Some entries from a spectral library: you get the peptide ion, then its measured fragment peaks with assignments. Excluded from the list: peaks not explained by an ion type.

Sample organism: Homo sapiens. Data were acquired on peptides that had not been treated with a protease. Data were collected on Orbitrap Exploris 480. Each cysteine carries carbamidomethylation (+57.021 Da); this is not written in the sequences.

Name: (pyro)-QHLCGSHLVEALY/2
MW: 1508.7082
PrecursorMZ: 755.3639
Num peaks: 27
136.076 7 immonium Y
157.134 5 internal AL-CO
182.082 15 y1
185.129 5 internal AL
201.087 4 internal EA
221.104 3 a2
249.099 17 b2
295.166 16 y2
300.156 5 internal VEA
362.183 10 b3
402.167 10 b7(2+)
458.709 22 b8(2+)
508.244 21 b9(2+)
522.214 5 b4
572.765 84 b10(2+)
599.279 5 b11-H2O(2+)
608.284 100 b11(2+)
664.827 3 b12(2+)
775.332 3 a7
785.317 3 b7-H2O
803.326 14 b7
916.412 17 b8
1015.479 17 b9
1144.523 18 b10
1148.545 3 y10
1215.562 35 b11
1328.647 6 b12
Certainty: very strong

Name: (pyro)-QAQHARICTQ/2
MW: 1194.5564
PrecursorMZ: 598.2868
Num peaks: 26
101.071 35 immonium Q
110.072 76 immonium H
130.050 27 y1-NH3
147.077 65 y1
248.124 51 y2
408.156 16 y3
420.201 41 a4
443.223 51 y7(2+)
448.196 38 b4
474.728 58 b8(2+)
498.245 16 y8-H2O(2+)
516.245 19 b9-H2O(2+)
519.232 17 b5
525.252 53 b9(2+)
534.259 15 y9-NH3(2+)
589.280 43 prec-H2O(2+)
589.775 72 prec-NH3(2+)
675.334 32 b6
677.342 47 y5
748.378 100 y6
760.426 13 a7
788.417 33 b7
885.433 46 y7
948.447 39 b8
1021.498 16 a9
1049.502 28 b9
Certainty: very strong

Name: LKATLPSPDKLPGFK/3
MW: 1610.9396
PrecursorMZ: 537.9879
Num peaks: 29
120.081 7 immonium F
129.102 100 y1-H2O
147.113 6 y1
185.093 5 internal PS
242.187 12 b2
268.166 9 internal LPG
414.273 4 b4
448.256 17 y4
451.261 19 y8(2+)
500.293 16 y14(3+)
527.357 6 b5
531.984 4 prec-H2O(3+)
532.319 6 prec-H2O(3+) 13C
534.299 4 y10-H2O(2+)
543.304 32 y10(2+)
561.341 4 y5
599.847 10 y11(2+)
638.352 4 internal PSPDKL
650.371 8 y12(2+)
676.885 6 y13-H2O(2+)
685.889 64 y13(2+)
689.436 4 y6
711.444 3 b7
749.937 10 y14(2+)
804.462 4 y7
901.516 17 y8
923.520 3 b9
988.548 5 y9
1085.601 22 y10
Certainty: very strong